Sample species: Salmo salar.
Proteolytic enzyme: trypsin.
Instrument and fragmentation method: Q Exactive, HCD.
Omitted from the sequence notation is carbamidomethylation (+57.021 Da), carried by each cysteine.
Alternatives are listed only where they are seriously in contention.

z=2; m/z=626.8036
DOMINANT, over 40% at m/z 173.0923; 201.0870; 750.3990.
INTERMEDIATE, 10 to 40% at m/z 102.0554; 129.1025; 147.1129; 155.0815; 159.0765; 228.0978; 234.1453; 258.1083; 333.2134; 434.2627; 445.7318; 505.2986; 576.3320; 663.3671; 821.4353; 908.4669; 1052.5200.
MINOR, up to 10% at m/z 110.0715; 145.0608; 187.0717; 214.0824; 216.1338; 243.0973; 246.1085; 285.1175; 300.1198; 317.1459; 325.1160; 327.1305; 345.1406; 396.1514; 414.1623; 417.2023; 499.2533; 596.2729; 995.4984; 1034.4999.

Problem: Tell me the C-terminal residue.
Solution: Lysine, i.e. K.

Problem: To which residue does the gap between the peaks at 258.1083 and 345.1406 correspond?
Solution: Taking the difference yields 87.0323, in agreement with serine (S), residue mass 87.0320.

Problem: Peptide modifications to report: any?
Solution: No reportable modification.

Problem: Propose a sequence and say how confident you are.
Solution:
- AEGSSASSAATVSK (prob. 0.99)

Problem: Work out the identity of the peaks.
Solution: imm E = 102.0554 | y1-H2O = 129.1025 | int. GS = 145.0608 | y1 = 147.1129 | int. SA = 159.0765 | a2 = 173.0923 | int. EG = 187.0717 | b2 = 201.0870 | y2-H2O = 216.1338 | int. SSA-H2O = 228.0978 | y2 = 234.1453 | int. SSA = 246.1085 | b3 = 258.1083 | a4 = 317.1459 | b4-H2O = 327.1305 | y3 = 333.2134 | b4 = 345.1406 | b5-H2O = 414.1623 | y4 = 434.2627 | y10-H2O++ = 445.7318 | y5 = 505.2986 | y6 = 576.3320 | y7 = 663.3671 | y8 = 750.3990 | y9 = 821.4353 | y10 = 908.4669 | y11 = 995.4984 | y12 = 1052.5200

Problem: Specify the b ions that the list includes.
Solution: b2, b3 and b4.

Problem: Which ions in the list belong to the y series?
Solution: y1, y2, y3, y4, y5, y6, y7, y8, y9, y10, y11 and y12.